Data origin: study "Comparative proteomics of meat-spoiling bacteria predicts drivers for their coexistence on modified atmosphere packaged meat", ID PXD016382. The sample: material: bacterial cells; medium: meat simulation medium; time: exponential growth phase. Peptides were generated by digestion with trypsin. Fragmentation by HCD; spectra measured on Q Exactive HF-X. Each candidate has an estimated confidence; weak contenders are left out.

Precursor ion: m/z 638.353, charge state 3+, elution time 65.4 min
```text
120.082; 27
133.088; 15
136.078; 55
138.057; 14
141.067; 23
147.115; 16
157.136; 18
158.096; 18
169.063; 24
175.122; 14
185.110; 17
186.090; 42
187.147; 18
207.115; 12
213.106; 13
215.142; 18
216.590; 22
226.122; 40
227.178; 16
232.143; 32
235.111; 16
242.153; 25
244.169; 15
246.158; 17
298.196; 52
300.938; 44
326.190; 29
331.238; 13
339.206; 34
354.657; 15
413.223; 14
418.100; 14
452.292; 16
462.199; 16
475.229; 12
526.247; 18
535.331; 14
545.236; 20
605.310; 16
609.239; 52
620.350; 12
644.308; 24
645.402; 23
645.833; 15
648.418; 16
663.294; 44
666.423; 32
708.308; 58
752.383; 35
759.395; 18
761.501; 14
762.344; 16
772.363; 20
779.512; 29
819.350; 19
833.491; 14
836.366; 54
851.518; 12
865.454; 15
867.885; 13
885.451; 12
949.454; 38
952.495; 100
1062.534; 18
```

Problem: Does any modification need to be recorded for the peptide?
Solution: Yes - oxidation on M13.

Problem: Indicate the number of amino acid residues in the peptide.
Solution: Peptide length = 17 residues.

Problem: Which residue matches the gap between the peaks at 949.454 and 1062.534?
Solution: Gap of 113.080 observed, consistent with residue mass 113.084 for leucine or isoleucine (L/I).

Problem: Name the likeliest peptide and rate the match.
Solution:
* ANPQILTLLLQVM(+15.99)DDGR [near certain]

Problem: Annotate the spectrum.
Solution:
- 158.10: a2
- 169.06: b2-NH3
- 175.12: y1
- 186.09: b2
- 232.14: y2
- 339.21: PQI internal
- 354.66: y6++
- 452.29: PQIL internal
- 462.20: y4
- 475.23: y8++
- 545.24: y5-CH4SO
- 609.24: y5
- 620.35: b6-NH3
- 644.31: y6-CH4SO
- 666.42: PQILTL internal
- 708.31: y6
- 772.36: y7-CH4SO
- 833.49: b8-H2O
- 836.37: y7
- 885.45: y8-CH4SO
- 949.45: y8
- 1062.53: y9

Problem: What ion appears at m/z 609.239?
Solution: The peak at m/z 609.239 comes from y5, that is, the last 5 residues (MDDGR), charge 1+.

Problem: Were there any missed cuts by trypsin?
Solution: Missed cleavages: none.

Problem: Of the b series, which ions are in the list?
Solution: b2.

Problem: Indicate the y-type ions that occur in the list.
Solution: y1, y2, y4, y5, y6, y7, y8 and y9.